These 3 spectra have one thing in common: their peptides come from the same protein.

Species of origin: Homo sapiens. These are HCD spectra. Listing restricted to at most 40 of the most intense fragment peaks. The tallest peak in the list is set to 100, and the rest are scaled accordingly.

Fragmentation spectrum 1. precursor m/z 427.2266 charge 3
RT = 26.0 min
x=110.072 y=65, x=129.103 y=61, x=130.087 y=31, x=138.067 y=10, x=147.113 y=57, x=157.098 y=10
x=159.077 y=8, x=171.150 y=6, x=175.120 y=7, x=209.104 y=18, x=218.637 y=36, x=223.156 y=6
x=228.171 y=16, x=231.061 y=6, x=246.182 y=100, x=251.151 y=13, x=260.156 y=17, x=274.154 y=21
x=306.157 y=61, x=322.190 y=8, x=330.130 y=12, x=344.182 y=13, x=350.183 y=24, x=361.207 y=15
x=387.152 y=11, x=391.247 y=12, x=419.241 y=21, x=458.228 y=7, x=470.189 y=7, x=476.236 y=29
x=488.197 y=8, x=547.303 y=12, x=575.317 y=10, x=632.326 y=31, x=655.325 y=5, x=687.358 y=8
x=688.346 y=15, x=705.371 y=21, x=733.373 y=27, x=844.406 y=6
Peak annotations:
m/z 246.182: y2
m/z 110.072: imm(H)
m/z 129.103: y1-H2O
m/z 306.157: b3
m/z 147.113: y1
m/z 632.326: y6
m/z 130.087: y1-NH3
m/z 476.236: y4
m/z 733.373: y7
m/z 419.241: b4
m/z 274.154: b5^2
m/z 705.371: b7
m/z 209.104: internal AH
m/z 228.171: y2-H2O
m/z 361.207: y3
m/z 688.346: b7-NH3
m/z 344.182: y3-NH3
m/z 251.151: internal HL
m/z 330.130: internal VDD
m/z 547.303: b5
m/z 391.247: a4
m/z 387.152: internal GVDD
m/z 157.098: internal GV
m/z 687.358: b7-H2O
m/z 159.077: internal TG
m/z 322.190: internal AHL
m/z 458.228: y4-H2O
m/z 231.061: internal DD
m/z 223.156: internal HL-CO
m/z 844.406: y8-NH3
Sequences that fit: {"PAHLQTGVDDVK": "99%"}

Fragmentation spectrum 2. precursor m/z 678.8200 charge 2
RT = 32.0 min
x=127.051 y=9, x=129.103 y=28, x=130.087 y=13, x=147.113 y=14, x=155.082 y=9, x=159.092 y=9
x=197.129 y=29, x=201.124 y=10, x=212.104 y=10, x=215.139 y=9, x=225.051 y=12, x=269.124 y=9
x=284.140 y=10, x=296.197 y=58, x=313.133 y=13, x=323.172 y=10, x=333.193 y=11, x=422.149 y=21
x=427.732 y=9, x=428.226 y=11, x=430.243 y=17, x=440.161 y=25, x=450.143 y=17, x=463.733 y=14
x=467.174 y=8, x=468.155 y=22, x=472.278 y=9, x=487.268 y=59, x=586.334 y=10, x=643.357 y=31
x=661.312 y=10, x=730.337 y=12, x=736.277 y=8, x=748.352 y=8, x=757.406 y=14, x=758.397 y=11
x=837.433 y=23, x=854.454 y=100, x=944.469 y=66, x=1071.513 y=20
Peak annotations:
m/z 854.454: y8
m/z 487.268: y4
m/z 643.357: y6
m/z 129.103: y1-H2O
m/z 837.433: y8-NH3
m/z 430.243: y3
m/z 757.406: y7
m/z 147.113: y1
m/z 130.087: y1-NH3
m/z 333.193: y2
m/z 212.104: internal NP
m/z 201.124: a2
m/z 586.334: y5
m/z 284.140: internal PW
m/z 427.732: y8^2
m/z 269.124: internal PNG
m/z 159.092: imm(W)
m/z 155.082: internal GP
Sequences that fit: {"DLC[+57.0215]NPNGVGPWK": "99%"}

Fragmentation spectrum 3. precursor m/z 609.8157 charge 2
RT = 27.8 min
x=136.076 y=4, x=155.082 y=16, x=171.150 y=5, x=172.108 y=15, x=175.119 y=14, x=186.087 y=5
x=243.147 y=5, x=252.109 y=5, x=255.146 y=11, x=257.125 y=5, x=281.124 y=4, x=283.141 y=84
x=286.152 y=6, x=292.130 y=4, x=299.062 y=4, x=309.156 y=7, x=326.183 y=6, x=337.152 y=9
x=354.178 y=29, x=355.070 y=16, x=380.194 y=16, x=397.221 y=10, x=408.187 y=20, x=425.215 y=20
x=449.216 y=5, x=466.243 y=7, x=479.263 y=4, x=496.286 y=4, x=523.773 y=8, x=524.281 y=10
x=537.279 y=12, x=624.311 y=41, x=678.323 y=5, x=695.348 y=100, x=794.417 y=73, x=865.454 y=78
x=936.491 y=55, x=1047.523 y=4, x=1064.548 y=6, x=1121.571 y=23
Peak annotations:
m/z 695.348: y6
m/z 283.141: b3
m/z 865.454: y8
m/z 794.417: y7
m/z 936.491: y9
m/z 624.311: y5
m/z 354.178: b4
m/z 1121.571: y11
m/z 425.215: b5
m/z 408.187: b5-NH3
m/z 155.082: b2
m/z 175.119: y1
m/z 537.279: y4
m/z 255.146: a3
m/z 524.281: b6
m/z 397.221: a5
m/z 337.152: b4-NH3
m/z 523.773: y10-H2O^2
m/z 466.243: y3
m/z 1064.548: y10
m/z 286.152: y2-NH3
m/z 326.183: a4
m/z 257.125: internal GQA
m/z 678.323: y6-NH3
m/z 449.216: y3-NH3
m/z 186.087: internal GQ
m/z 496.286: a6
m/z 136.076: imm(Y)
m/z 292.130: internal YQ
m/z 1047.523: y10-NH3
Sequences that fit: {"PGQAAVASAYQR": "99%"}

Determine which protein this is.
Phenylethanolamine N-methyltransferase (PNMT, P11086).

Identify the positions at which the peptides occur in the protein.
PGQAAVASAYQR (18-29), DLCNPNGVGPWK (46-57), PAHLQTGVDDVK (259-270).

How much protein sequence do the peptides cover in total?
36 of 282 residues; coverage 13%.